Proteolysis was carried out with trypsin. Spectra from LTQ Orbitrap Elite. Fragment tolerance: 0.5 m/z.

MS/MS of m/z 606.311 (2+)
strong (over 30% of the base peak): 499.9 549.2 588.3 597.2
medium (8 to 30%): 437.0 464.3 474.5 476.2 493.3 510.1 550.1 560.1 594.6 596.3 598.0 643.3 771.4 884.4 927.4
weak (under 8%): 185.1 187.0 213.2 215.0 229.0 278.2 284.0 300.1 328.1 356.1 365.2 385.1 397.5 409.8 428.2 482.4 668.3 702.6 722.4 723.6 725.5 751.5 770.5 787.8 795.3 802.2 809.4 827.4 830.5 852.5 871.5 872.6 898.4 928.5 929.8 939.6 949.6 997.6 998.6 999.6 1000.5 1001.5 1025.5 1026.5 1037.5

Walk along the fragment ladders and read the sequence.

The precursor has m/z 606.311 and charge 2+, which gives a neutral mass of 1210.607 Da.

y fragments, read from the C-terminus, starting with one water and one proton (19.018):
y(n) 185.1: +166.1 = residues not identified by this step
y(n) 643.3: +458.2 = residues not identified by this step
y(n) 771.4: +128.1 = K/Q
y(n) 884.4: +113.0 = L/I
y(n) 997.6: +113.2 = L/I
From the last y ion up to MH+: 214.0 = a gap that may be D + V, or L/I + T (this step gives no order)

From a start of one proton (1.007), the b ions read from the N-terminal end:
b2 215.0: +214.0 = a gap that may be D + V, or L/I + T (this step gives no order)
b3 328.1: +113.1 = L/I
b(n) 668.3: +340.2 = residues not identified by this step
b(n) 898.4: +230.1 = a gap that may be D + D, or E + T, or M + V (this step gives no order)
From the last b ion up to MH+ less water: 295.2 = residues not identified by this step

Across the two ladders, b 668.3 to the complement of y 643.3: 99.0 = V
Across the two ladders, b 898.4 to the complement of y 185.1: 129.1 = E

From these steps alone: [214.0]LL(K/Q)V[230.1]E[166.1]. I and L are not distinguished.

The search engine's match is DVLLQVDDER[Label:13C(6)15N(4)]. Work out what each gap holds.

DV weighs 214.095, for the gap of 214.0.
DD weighs 230.054, for the gap of 230.1.
R[Label:13C(6)15N(4)] weighs 166.109, for the gap of 166.1.
Calculated mass 1210.607 Da; observed 1210.607 Da.

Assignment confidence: confident, 99%
Peak annotations:
* 185.1 = y1
* 643.3 = y5
* 771.4 = y6
* 884.4 = y7
* 997.6 = y8
* 549.2 = y9++
* 215.0 = b2
* 328.1 = b3
* 668.3 = b6
* 898.4 = b8
* 187.0 = a2
* 300.1 = a3
* 597.2 = prec-H2O++